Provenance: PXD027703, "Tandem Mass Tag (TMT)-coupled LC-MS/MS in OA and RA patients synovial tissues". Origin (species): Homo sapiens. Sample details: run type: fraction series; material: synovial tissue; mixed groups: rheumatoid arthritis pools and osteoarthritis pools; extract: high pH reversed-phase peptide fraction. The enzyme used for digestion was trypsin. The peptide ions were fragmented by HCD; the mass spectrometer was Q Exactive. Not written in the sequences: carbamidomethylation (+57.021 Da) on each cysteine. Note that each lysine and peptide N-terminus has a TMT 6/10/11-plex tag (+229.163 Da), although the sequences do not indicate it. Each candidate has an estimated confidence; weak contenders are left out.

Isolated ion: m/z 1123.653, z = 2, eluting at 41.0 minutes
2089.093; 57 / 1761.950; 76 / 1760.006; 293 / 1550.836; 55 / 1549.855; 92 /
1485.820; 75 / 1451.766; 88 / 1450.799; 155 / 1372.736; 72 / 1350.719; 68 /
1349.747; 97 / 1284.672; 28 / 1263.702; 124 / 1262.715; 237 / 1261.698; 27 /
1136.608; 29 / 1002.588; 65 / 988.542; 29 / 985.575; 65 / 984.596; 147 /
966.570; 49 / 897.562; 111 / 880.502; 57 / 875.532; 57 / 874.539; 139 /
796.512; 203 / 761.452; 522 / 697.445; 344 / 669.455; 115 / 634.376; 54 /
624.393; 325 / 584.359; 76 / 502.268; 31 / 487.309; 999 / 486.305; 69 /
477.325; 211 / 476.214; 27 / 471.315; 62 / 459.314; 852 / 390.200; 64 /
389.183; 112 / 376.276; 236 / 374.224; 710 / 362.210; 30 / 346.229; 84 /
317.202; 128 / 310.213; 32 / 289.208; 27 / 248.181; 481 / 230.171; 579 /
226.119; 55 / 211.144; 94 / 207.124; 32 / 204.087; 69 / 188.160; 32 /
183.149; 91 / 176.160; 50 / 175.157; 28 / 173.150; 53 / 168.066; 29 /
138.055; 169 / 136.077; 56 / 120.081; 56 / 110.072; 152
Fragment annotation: {"376.276": "y1 +K", "477.325": "y2 +T", "624.393": "y3 +F", "761.452": "y4 +H", "874.539": "y5 +I", "1002.588": "y6 +Q", "1262.715": "y8 +PY", "1349.747": "y9 +S", "1450.799": "y10 +T", "1549.855": "y11 +V", "1760.006": "y13 +PI", "880.502": "y13++", "317.202": "b1 +S", "374.224": "b2 +G", "487.309": "b3 +I", "584.359": "b4 +P", "697.445": "b5 +I", "796.512": "b6 +V", "897.562": "b7 +T", "984.596": "b8 +S", "985.575": "y6-NH3", "966.570": "b8-H2O", "289.208": "a1", "346.229": "a2", "459.314": "a3", "669.455": "a5", "183.149": "IP-CO internal", "211.144": "IP internal", "310.213": "PIV internal", "389.183": "PYQ internal", "476.214": "SPYQ internal", "502.268": "PYQI internal", "110.072": "imm H", "120.081": "imm F", "136.077": "imm Y", "230.171": "tag ion"}
Peptide candidates:
  SGIPIVTSPYQIHFTK - almost certain
Chemical formula: C100[13C]8H170N22[15N]2O27; Share of listed intensity explained: 79%; Precursor neutral mass: 2245.291 Da; Order not shown by the fragments: P9-Y10